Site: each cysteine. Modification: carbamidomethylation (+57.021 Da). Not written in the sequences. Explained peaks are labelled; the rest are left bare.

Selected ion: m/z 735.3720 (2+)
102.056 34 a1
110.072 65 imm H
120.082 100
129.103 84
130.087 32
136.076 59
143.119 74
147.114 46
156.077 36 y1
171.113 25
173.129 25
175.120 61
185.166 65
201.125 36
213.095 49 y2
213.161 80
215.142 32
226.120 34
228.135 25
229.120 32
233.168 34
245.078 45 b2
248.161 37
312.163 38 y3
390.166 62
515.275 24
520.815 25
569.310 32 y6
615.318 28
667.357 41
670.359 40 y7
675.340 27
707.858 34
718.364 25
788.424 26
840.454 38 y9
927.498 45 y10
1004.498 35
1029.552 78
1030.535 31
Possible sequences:
* EDLNASGLTGSIVGH [99%]
Formula: C61H100N18O24; Calculated mass: 1468.7158 Da; Precursor error: +9.3 ppm; Explained intensity: 24%; Bonds covered: 8 of 14; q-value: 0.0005; Species: Homo sapiens; Specificity: one end was not made by the enzyme; Residues the ladder does not order: E1-D2, L3-A5, G7-L8, G10-I12

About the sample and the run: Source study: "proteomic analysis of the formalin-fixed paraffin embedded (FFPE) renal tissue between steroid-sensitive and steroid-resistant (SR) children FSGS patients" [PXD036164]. Sample origin: Homo sapiens. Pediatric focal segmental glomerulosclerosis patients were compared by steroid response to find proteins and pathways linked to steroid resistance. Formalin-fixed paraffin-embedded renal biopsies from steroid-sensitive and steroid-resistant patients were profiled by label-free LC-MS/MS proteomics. Sample conditions: material: kidney biopsy, formalin-fixed paraffin-embedded; clinical group: focal segmental glomerulosclerosis (children). The protease used was trypsin. The spectra come from Q Exactive HF, and fragmentation was by HCD.